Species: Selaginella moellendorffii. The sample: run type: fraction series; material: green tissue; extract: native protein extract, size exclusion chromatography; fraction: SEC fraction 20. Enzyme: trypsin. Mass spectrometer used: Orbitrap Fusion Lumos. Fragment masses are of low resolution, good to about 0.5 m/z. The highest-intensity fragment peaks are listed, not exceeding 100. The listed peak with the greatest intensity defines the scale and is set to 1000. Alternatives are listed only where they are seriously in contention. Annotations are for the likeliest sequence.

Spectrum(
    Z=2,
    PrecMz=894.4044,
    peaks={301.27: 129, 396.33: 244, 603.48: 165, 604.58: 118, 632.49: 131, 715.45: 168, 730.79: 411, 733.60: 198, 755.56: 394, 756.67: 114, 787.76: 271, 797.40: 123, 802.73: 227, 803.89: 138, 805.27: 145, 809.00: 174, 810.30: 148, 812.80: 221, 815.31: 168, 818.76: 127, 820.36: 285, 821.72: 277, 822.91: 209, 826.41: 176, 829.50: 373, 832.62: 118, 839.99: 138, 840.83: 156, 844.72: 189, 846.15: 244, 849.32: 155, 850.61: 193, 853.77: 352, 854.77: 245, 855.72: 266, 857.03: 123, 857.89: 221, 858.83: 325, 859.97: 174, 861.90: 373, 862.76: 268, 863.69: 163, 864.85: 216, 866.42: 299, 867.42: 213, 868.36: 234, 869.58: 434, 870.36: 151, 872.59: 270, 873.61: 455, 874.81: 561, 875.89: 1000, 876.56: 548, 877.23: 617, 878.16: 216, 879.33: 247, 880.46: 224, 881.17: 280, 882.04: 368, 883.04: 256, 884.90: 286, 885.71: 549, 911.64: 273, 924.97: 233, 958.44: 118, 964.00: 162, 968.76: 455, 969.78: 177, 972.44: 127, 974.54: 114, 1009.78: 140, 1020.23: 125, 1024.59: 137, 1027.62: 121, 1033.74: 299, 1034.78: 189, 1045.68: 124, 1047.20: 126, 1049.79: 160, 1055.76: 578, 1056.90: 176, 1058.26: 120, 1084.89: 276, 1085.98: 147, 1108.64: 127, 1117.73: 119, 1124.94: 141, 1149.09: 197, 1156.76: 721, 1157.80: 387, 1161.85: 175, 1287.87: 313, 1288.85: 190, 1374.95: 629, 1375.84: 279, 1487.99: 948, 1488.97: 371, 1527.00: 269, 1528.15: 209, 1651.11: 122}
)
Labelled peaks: b2 (301.27); b5 (632.49); b6 (733.60); y7 (755.56); y7+i (756.67); precursor-H2O^2 (885.71); y9 (911.64); y10 (968.76); y10+i (969.78); b10 (1033.74); b10+i (1034.78); y11 (1055.76); y11+i (1056.90); y12 (1156.76); y12+i (1157.80); b12 (1161.85); y13 (1287.87); y13+i (1288.85); y14 (1374.95); y14+i (1375.84); y15 (1487.99); y15+i (1488.97); b15 (1527.00); b15+i (1528.15); y16 (1651.11)
Best match: HYLSMTSGGVGAYSDSR, 99%
PTMs: none | Monoisotopic mass: 1786.7944 Da | Matched intensity: 32% | Cleavages seen: 11 of 16 | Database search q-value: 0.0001 | Source protein: Aminotransferase class I/classII large domain-containing protein (SELMODRAFT_145611, D8RBH6) | Position in protein: 91-107 | Organism: Selaginella moellendorffii | Precursor neutral mass: 1786.794 Da | Order not shown by the fragments: G9-V10, G11-A12, Y13-D15, S16-R17